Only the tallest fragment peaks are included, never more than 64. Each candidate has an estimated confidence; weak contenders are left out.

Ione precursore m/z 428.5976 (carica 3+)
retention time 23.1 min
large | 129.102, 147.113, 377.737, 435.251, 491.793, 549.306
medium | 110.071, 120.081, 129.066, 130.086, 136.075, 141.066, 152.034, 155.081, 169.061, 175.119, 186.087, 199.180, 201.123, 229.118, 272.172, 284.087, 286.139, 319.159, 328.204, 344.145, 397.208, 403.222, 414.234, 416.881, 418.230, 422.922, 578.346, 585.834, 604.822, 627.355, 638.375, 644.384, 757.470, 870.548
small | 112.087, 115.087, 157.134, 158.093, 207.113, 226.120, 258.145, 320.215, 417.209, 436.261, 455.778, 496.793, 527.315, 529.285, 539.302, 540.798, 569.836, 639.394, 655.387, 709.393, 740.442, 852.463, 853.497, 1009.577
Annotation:
- 112.087: imm R-NH3
- 129.102: y1-H2O
- 130.086: y1-NH3
- 147.113: y1
- 258.145: y2-NH3
- 286.139: int GDL
- 397.208: b4-NH3
- 414.234: b4
- 422.922: parent-NH3 3+
- 455.778: b8 2+
- 496.793: b9-NH3 2+
- 527.315: b5
- 569.836: y10-NH3 2+
- 578.346: y10 2+
- 627.355: y5-NH3
- 644.384: y5
- 740.442: y6-NH3
- 757.470: y6
- 870.548: y7
Call: KGDLLLNRVQK
Probability correct: 0.99
Mods: none; Molecular formula: C56H102N18O16; Theoretical neutral mass: 1282.7721 Da; Cleavages seen: 6 of 10; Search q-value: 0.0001; Observed mass: 1282.771 Da; Residues whose order the peaks leave open: G2-L4, N7-R8, V9-Q10

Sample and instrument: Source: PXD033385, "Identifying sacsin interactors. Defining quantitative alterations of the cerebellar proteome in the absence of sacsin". Organisms in this study: Homo sapiens and Mus musculus. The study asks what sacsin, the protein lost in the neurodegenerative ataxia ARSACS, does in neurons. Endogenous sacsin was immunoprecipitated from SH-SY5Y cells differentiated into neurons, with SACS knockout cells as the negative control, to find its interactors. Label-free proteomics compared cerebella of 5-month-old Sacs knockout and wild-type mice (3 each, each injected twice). Experimental condition: strain: C57BL/6; material: cerebellum; genotype: wild type; extract: whole tissue lysate (8 M urea); method: Orbitrap Exploris 480. The protein sample was treated with trypsin for digestion. Precursor fragmentation: HCD.